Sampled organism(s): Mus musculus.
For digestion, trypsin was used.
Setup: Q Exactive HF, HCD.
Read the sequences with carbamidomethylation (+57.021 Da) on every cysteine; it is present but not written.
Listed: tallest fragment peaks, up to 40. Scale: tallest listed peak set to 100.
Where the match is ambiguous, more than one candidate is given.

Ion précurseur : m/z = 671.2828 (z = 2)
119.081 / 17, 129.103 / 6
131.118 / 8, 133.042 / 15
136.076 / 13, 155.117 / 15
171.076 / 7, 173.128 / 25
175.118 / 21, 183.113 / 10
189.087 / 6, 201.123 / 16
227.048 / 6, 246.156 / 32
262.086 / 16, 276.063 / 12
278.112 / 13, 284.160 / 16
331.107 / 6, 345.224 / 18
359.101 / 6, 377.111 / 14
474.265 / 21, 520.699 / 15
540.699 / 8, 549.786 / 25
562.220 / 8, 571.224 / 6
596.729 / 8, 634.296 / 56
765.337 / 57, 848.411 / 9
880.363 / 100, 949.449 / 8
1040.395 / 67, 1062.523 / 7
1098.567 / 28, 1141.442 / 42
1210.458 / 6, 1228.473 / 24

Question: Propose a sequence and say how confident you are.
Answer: LSTCDMCEVAR (very strong, 99%)

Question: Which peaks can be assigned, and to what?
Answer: 133.042 imm C(cam), 171.076 internal ST-H2O, 173.128 a2+, 175.118 y1+, 183.113 b2-H2O+, 189.087 internal ST, 201.123 b2+, 246.156 y2+, 262.086 internal TC, 276.063 internal CD, 284.160 b3-H2O+, 345.224 y3+, 359.101 internal TCD-H2O, 377.111 internal TCD, 474.265 y4+, 520.699 y8++, 562.220 y9-H2O++, 571.224 y9++, 634.296 y5+, 765.337 y6+, 880.363 y7+, 1040.395 y8+, 1141.442 y9+, 1210.458 y10-H2O+, 1228.473 y10+